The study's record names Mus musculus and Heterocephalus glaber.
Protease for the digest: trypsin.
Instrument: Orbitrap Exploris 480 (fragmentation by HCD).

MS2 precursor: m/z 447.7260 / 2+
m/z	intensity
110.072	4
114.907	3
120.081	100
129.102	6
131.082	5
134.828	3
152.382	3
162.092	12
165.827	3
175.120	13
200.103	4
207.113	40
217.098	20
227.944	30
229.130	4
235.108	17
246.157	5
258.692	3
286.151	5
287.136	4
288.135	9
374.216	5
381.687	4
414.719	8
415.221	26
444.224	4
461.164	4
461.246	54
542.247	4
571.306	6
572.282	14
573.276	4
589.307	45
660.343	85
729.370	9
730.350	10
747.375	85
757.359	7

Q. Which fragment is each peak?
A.
- y1, 175.12
- y2, 246.16
- y3, 374.22
- y4, 461.25
- y5, 589.31
- y6, 660.34
- y7, 747.38
- b2, 235.11
- y2-NH3, 229.13
- y4-NH3, 444.22
- y5-NH3, 572.28
- y5-H2O 2+, 286.15
- y7-H2O, 729.37
- y7-NH3, 730.35
- b2-H2O, 217.10
- b3-H2O, 288.14
- a2, 207.11
- int(AQ), 200.10
- int(SAQ), 287.14
- imm(F), 120.08

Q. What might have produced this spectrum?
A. FSAQSQAR
Estimated confidence: high, 99%

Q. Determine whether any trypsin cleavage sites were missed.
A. No.